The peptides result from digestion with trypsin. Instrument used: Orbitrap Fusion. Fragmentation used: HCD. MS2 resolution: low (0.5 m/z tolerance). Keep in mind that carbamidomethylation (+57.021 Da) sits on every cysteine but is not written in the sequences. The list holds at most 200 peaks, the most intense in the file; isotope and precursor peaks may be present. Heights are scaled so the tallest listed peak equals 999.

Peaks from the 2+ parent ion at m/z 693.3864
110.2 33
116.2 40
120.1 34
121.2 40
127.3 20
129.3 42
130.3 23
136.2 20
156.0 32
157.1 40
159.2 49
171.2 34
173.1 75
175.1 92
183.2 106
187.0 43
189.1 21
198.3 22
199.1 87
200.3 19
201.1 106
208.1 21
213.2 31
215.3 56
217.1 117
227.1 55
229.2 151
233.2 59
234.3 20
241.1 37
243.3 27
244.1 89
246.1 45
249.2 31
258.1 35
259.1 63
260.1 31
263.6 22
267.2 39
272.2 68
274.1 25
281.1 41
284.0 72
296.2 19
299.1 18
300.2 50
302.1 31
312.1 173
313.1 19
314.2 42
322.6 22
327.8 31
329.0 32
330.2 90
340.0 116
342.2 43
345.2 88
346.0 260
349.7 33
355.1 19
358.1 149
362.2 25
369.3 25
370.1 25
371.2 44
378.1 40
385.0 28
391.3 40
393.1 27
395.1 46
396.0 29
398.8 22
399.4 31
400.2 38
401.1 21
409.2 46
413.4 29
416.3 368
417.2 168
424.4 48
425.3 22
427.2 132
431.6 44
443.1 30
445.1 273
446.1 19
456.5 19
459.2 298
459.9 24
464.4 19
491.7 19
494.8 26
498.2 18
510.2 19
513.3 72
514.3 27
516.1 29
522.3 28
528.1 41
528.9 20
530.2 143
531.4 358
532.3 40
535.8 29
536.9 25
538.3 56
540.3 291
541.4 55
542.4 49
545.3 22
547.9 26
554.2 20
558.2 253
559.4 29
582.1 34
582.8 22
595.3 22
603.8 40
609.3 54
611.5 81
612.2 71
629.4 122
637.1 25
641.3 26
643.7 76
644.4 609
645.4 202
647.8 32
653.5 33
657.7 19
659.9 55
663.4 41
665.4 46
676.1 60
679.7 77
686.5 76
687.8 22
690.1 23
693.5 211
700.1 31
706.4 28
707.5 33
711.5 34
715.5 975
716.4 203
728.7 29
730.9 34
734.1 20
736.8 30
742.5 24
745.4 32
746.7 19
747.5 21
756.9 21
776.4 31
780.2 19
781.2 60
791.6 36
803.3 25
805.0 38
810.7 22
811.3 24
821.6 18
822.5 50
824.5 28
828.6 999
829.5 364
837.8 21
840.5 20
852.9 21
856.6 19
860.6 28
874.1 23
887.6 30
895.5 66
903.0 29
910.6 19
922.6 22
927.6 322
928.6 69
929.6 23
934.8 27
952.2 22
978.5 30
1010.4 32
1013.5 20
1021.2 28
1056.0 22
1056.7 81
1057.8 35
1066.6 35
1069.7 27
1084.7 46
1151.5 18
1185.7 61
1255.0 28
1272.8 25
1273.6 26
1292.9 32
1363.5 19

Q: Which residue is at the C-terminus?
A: Arginine, symbol R.

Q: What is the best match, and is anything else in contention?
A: ISEEVLALDAVAR (99%)

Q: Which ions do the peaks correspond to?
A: y8 (828.6) | y7 (715.5) | y6 (644.4) | y4 (416.3) | y8+i (829.5) | y5 (531.4) | y9 (927.6) | b4 (459.2) | b5-H2O (540.3) | b5 (558.2) | y7+i (716.4) | y6+i (645.4) | b3-H2O (312.1) | y2-NH3 (229.2) | y7^2 (358.1) | a5 (530.2) | b2 (201.1) | b2-H2O (183.2) | y1 (175.1) | b3 (330.2) | y3 (345.2) | y10 (1056.7) | a2 (173.1) | y5-H2O (513.3) | y9+i (928.6) | y11 (1185.7) | b5-H2O+i (541.4) | y2 (246.1) | y5+i (532.3) | y10+i (1057.8) | b5+i (559.4) | y12 (1272.8) | b7 (742.5)

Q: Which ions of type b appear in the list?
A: b2, b3, b4, b5 and b7.